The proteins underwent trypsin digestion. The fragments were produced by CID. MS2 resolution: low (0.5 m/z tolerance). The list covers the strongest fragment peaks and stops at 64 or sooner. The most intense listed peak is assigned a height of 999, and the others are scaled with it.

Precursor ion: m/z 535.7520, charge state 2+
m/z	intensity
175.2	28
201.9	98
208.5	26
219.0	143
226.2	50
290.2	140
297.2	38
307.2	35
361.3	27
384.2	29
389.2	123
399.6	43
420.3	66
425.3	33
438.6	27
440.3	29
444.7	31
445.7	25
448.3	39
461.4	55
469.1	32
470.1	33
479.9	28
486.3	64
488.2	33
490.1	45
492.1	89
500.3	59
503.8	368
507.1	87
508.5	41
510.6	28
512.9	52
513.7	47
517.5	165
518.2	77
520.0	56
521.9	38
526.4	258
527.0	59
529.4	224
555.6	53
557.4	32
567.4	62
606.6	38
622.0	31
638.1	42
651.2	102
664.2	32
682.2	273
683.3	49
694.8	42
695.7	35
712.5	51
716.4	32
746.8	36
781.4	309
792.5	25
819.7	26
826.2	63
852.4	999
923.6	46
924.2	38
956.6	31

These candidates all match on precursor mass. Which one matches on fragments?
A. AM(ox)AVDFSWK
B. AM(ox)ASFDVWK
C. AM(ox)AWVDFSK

AM(ox)AVDFSWK (A).

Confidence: almost certain
Peaks accounted for:
852.4  y7+
781.4  y6+
682.2  y5+
526.4  p-H2O++
219.0  b2+
290.2  b3+
389.2  b4+
651.2  b6+
420.3  y3+
486.3  b5-H2O+
567.4  y4+
683.3  y5+ 13C